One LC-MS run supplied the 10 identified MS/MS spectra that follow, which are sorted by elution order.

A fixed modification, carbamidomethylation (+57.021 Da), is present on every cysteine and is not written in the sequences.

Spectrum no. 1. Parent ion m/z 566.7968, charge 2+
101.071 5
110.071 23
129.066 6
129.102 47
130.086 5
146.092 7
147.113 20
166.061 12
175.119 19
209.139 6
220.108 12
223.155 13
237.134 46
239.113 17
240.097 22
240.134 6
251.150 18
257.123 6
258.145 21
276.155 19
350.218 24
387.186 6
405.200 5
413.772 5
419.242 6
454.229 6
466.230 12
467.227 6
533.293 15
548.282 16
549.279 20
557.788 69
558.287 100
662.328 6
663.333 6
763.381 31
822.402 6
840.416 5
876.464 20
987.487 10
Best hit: QQITEKEEK
How sure: near certain, 99%
PTMs: none
Assigned peaks:
101.071 a1
129.102 y1-H2O
130.086 y1-NH3
147.113 y1
239.113 b2-H2O
240.097 b2-NH3
257.123 b2
258.145 y2-H2O
276.155 y2
387.186 y3-H2O
405.200 y3
454.229 b4-NH3
533.293 y4
557.788 prec-H2O(2+)
558.287 prec-NH3(2+)
662.328 y5
763.381 y6
840.416 b7-NH3
876.464 y7
987.487 y8-NH3

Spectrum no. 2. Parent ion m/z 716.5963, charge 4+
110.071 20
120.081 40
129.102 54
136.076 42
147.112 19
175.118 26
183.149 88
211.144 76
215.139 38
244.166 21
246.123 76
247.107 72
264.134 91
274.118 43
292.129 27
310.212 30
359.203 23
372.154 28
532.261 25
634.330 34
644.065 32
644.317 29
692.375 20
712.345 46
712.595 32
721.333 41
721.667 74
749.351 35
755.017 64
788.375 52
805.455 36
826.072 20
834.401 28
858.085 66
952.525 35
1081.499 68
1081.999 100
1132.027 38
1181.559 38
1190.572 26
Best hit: QYPLVTPNEERNVMEEGKDFQPSR
How sure: very likely, 90%
PTMs: none
Assigned peaks:
120.081 immonium F
136.076 immonium Y
175.118 y1
183.149 int PL-CO
211.144 int PL
264.134 a2
274.118 b2-H2O
292.129 b2
310.212 int PLV
359.203 y3
372.154 b3-NH3
532.261 y9(2+)
634.330 y5
712.345 prec-NH3(4+)
712.595 prec-NH3(4+) 13C
721.333 y18(3+)
721.667 y18(3+) 13C
749.351 y6
755.017 y19(3+)
858.085 y22(3+)
1081.499 y18(2+)
1081.999 y18(2+) 13C
1132.027 y19(2+)
1181.559 y20(2+)

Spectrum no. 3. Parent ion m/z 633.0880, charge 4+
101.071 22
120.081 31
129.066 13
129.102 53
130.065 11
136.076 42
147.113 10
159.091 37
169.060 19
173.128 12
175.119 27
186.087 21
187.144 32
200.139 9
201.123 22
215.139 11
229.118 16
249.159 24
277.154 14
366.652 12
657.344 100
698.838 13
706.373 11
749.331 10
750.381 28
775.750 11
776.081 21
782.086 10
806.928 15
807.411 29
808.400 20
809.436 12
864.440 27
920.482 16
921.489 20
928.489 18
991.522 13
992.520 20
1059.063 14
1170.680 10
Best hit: GQQVFLKDIWPTRDEIQAVER at M+1
How sure: very likely, 90%
PTMs: none
Assigned peaks:
101.071 immonium Q
120.081 immonium F
159.091 immonium W
169.060 b2-NH3
175.119 y1
186.087 b2
657.344 y11(2+)
750.381 y12(2+)
806.928 y13(2+)
864.440 y14(2+)
928.489 y15(2+)

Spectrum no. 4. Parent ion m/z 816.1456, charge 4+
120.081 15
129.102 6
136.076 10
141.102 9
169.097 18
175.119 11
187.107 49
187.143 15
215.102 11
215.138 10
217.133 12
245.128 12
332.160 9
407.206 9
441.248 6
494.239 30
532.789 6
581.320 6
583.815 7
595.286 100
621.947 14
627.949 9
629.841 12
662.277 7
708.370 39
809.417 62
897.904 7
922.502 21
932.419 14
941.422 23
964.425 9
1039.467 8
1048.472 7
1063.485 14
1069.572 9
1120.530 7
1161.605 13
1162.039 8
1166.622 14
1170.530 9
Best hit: DVPAYSQDTFKVHYENNSPFLTITSMTR
How sure: very likely, 90%
PTMs: none
Assigned peaks:
120.081 immonium F
136.076 immonium Y
141.102 int PA-CO
169.097 int PA
175.119 y1
187.107 a2
187.143 int LT-CO
215.102 b2
215.138 int LT
217.133 int PF-CO
245.128 int PF
332.160 int PAY
407.206 y3
494.239 y4
583.815 y10(2+)
595.286 y5
662.277 int PAYSQD
708.370 y6
809.417 y7
922.502 y8
1039.467 b18-H2O(2+)
1048.472 b18(2+)
1069.572 y9
1166.622 y10
1170.530 b20(2+)

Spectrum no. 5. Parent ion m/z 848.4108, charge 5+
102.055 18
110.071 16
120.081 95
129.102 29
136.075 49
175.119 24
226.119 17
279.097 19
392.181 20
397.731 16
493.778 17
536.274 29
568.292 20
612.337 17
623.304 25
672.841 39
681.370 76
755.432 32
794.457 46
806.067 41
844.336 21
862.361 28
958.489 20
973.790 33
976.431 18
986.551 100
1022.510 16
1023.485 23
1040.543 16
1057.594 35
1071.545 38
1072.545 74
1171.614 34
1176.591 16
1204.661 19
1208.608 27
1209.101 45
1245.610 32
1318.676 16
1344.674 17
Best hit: HGYPLIIYDVFPDACKEFQDAGEQVVSSPADVAEKADR at M+1
How sure: very likely, 90%
PTMs: only the fixed ones
Assigned peaks:
102.055 immonium E
110.071 immonium H
120.081 immonium F
136.075 immonium Y
175.119 y1
279.097 int YD
392.181 int IYD
397.731 b7(2+)
536.274 y10(2+)
568.292 b5
623.304 y12(2+)
672.841 y13(2+)
681.370 b6
794.457 b7
973.790 y27(3+)
1071.545 y10
1072.545 b9
1171.614 b10
1245.610 y12
1318.676 b11
1344.674 y13

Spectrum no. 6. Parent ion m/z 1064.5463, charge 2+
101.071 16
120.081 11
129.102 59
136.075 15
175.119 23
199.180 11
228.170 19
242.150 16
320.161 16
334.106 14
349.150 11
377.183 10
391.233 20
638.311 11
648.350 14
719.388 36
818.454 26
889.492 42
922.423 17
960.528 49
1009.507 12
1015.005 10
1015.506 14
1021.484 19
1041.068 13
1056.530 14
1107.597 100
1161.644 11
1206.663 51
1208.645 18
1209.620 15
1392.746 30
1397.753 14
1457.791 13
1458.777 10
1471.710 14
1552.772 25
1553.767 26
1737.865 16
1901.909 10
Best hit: VKYGQCWVFAAVACTVLR
How sure: near certain, 99%
PTMs: only the fixed ones
Assigned peaks:
101.071 immonium Q
120.081 immonium F
136.075 immonium Y
175.119 y1
228.170 b2
242.150 int AAV
349.150 int YGQ
391.233 b3
648.350 y5
719.388 y6
818.454 y7
889.492 y8
922.423 b7
960.528 y9
1015.005 y17(2+)
1015.506 y17(2+) 13C
1021.484 b8
1107.597 y10
1206.663 y11
1392.746 y12
1552.772 y13
1553.767 y13 13C
1737.865 y15

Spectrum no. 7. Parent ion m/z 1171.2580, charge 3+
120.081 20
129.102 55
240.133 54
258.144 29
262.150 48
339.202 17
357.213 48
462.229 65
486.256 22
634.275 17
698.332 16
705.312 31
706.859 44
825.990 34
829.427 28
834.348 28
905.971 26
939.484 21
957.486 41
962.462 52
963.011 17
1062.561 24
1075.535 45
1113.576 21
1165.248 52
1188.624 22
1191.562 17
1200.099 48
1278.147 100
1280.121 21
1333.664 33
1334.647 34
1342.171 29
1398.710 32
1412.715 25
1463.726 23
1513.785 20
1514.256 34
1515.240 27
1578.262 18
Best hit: EKVETELQGVCDTVLGLLDSHLIKEAGDAESR
How sure: near certain, 99%
PTMs: only the fixed ones
Assigned peaks:
240.133 b2-H2O
258.144 b2
262.150 y2
339.202 b3-H2O
357.213 b3
462.229 y4
486.256 b4
634.275 y6
698.332 b6-H2O
705.312 y7
706.859 y13(2+)
829.427 b7
834.348 y8
905.971 y17(2+)
939.484 b8-H2O
957.486 b8
962.462 y9
1062.561 y20(2+)
1075.535 y10
1113.576 b10
1165.248 prec-H2O(3+)
1188.624 y11
1191.562 y22-NH3(2+)
1200.099 y22(2+)
1278.147 y24(2+)
1333.664 y25-NH3(2+)
1342.171 y25(2+)
1398.710 y26(2+)
1412.715 y13
1513.785 y28(2+)
1578.262 y29(2+)

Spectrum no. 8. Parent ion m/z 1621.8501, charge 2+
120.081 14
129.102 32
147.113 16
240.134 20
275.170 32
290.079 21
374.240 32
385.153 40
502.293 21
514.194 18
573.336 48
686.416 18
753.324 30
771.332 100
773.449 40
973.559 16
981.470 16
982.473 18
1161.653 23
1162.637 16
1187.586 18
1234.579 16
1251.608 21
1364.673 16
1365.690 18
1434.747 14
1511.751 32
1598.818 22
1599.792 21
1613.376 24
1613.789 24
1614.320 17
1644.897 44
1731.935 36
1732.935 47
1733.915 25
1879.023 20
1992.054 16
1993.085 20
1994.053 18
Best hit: [Gln->pyro-Glu]-QLCEKEPLGNVLFSPICLSTSLSLAQVGAK
How sure: near certain, 99%
PTMs: cyclisation to pyroglutamate on the N-terminus
Assigned peaks:
120.081 immonium F
129.102 y1-H2O
147.113 y1
275.170 y3
290.079 int CE
374.240 y4
385.153 b3
502.293 y5
514.194 b4
573.336 y6
686.416 y7
753.324 b6-H2O
771.332 b6
773.449 y8
973.559 y10
981.470 b8
982.473 b8 13C
1161.653 y12
1234.579 b11-NH3
1251.608 b11
1364.673 b12
1434.747 y14
1511.751 b13
1598.818 b14
1644.897 y16
1731.935 y17
1732.935 y17 13C
1879.023 y18
1992.054 y19

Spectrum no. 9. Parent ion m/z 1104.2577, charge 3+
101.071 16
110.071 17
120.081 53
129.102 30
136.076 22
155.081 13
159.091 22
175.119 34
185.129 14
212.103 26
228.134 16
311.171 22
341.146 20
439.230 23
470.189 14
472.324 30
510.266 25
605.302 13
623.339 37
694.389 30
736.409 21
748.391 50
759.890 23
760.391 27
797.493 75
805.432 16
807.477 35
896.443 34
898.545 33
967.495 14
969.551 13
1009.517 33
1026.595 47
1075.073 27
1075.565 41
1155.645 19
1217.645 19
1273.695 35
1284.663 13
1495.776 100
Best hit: LSQFFLCLPGGVQALALPNEEGATPLDLALR
How sure: very likely, 90%
PTMs: only the fixed ones
Assigned peaks:
101.071 immonium Q
120.081 immonium F
155.081 int PG
175.119 y1
185.129 int AL
212.103 int PN
228.134 int VQ
311.171 b3-H2O
341.146 int PNE
439.230 int PGGVQ
470.189 int PNEE
472.324 y4
510.266 int PGGVQA
605.302 b5-H2O
736.409 b6
748.391 y14(2+)
797.493 y7
896.443 b7
898.545 y8
1009.517 b8
1026.595 y10
1155.645 y11
1284.663 y12
1495.776 y14

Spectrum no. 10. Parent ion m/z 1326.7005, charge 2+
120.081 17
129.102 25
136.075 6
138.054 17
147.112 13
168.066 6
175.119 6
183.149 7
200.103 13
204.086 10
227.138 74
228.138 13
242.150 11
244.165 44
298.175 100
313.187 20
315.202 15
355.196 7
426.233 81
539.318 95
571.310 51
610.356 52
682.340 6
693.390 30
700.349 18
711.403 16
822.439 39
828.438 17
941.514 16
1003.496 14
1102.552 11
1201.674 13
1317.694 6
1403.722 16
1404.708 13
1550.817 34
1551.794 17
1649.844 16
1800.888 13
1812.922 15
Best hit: [Acetyl]-AIAQLATEYVFSDFLLKEPTEPK
How sure: near certain, 99%
PTMs: acetylation on the N-terminus
Assigned peaks:
120.081 immonium F
129.102 y1-H2O
136.075 immonium Y
147.112 y1
200.103 int AQ
227.138 b2
242.150 int QL
244.165 y2
298.175 b3
313.187 int IAQ
355.196 y3-H2O
426.233 b4
539.318 b5
571.310 y5
610.356 b6
682.340 y6-H2O
693.390 b7-H2O
700.349 y6
711.403 b7
822.439 b8-H2O
828.438 y7
941.514 y8
1003.496 b9
1201.674 y10
1317.694 prec-H2O(2+)
1403.722 y12
1550.817 y13
1812.922 y15

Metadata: Material from Homo sapiens was analysed. Experimental condition: material: cell line; strain: OVCA433. Digestion enzyme: trypsin. The peptide ions were fragmented by HCD.